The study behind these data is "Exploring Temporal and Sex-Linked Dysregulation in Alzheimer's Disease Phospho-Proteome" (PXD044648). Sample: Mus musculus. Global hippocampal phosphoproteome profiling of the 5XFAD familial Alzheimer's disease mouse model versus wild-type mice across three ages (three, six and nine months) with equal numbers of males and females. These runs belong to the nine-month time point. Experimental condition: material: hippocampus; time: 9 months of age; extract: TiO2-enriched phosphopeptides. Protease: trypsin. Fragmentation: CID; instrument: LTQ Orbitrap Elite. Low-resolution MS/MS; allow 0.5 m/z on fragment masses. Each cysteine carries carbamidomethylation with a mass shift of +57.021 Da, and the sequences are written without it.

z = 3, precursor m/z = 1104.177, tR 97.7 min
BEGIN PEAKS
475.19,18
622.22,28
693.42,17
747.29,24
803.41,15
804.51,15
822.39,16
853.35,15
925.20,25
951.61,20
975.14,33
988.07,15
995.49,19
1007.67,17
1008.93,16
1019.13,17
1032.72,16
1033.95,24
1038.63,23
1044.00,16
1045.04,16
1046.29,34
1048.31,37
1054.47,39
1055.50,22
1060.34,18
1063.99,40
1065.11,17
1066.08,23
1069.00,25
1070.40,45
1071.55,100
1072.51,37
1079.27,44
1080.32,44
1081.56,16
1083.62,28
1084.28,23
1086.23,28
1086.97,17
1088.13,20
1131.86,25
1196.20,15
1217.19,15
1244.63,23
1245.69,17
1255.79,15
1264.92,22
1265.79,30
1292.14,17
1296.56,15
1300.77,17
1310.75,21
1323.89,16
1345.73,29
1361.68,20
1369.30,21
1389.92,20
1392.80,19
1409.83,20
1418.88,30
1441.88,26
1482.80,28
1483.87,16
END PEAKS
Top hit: NGQEPVRPGLPVTFIDEVDS(+79.97)EEEAFQEAK
Certainty: 0.98
Alternative assignments: -
Modified residues: phosphorylation on S20 | Formula: C141H217N36O54P | Matched intensity: 39% | Bond coverage: 15 of 28 | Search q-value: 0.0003 | Species: Mus musculus
Peak assignments: 1071.55 -> precursor-H3PO4+++; 1048.31 -> b10; 975.14 -> b18++; 1265.79 -> y22++; 1418.88 -> b25++; 1345.73 -> b13; 622.22 -> y5; 1083.62 -> y18++; 1482.80 -> b26++; 1441.88 -> y25++; 1131.86 -> y19++ or b21-H3PO4++; 1033.95 -> y17++; 1244.63 -> b12; 1392.80 -> y25-H3PO4++ or y24++; 475.19 -> y4; 693.42 -> y6; 1245.69 -> b12 13C; 1032.72 -> b19++; 822.39 -> y7; 853.35 -> y14++; 1196.20 -> b22-H3PO4++; 1217.19 -> y21++; 803.41 -> b15++